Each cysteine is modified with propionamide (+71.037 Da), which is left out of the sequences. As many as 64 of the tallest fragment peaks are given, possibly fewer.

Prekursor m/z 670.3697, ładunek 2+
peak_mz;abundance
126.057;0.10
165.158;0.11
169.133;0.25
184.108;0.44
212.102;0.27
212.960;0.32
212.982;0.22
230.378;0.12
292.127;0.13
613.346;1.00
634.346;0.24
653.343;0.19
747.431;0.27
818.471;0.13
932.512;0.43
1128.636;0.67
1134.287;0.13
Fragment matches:
184.108  a2
212.102  b2
292.127  b3-NH3
613.346  y12^2
634.346  y6
747.431  y7
818.471  y8
932.512  y9
1128.636  y11
Assignment: NPPVNAISTTVAR
Assignment confidence: 99%
Modified residues: none; Chemical formula: C57H98N18O19; Precursor error: -0.5 ppm; Protein's organism: Bos taurus; Measured neutral mass: 1338.725 Da; Residues the ladder does not order: P3-V4, S8-R13

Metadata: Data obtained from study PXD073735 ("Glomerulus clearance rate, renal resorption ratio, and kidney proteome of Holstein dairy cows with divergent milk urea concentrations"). Organism: Bos taurus. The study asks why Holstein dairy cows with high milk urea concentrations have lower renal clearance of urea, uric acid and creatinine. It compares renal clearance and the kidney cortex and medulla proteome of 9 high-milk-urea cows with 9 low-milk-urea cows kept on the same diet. Sample conditions: strain: German Holstein; material: kidney cortex and medulla; medium: total mixed ration, 15% crude protein. Protease: trypsin. Instrument = Q Exactive HF.